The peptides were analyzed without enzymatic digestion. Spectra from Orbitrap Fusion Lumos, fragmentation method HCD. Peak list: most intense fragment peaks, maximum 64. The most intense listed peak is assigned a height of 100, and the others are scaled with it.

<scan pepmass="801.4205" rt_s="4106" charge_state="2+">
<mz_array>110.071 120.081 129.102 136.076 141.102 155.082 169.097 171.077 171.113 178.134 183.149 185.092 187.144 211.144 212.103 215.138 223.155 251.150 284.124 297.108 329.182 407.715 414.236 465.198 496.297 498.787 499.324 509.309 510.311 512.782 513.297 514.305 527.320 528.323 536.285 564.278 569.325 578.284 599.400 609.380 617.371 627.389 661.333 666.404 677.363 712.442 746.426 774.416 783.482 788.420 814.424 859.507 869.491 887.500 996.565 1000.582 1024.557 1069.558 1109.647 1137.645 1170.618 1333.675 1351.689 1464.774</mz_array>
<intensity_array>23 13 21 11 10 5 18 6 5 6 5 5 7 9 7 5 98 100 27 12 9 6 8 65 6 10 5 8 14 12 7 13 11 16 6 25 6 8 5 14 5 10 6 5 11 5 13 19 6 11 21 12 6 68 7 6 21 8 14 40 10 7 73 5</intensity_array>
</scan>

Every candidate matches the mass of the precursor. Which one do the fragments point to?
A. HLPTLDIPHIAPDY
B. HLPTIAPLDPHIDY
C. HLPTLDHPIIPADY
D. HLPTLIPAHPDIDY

Candidate C. Matches among the b and y ions: 12 for A, 4 for B, 14 for C and 4 for D.

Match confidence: 0.98
Peak annotations: 110.07: Imm-H | 136.08: Imm-Y | 141.10: internal PA-CO | 169.10: internal PA | 183.15: internal LP-CO | 187.14: internal TL-CO | 211.14: internal LP | 215.14: internal TL | 223.16: a2 | 251.15: b2 | 284.12: internal PAD | 297.11: y2 | 407.72: b7(2+) | 465.20: y4 | 512.78: b9(2+) | 564.28: internal PTLDH | 569.33: b10(2+) | 578.28: y5 | 661.33: internal PTLDHP | 677.36: b6 | 788.42: y7 | 814.42: b7 | 996.57: a9 | 1024.56: b9 | 1109.65: a10 | 1137.65: b10 | 1333.68: y12-H2O | 1351.69: y12 | 1464.77: y13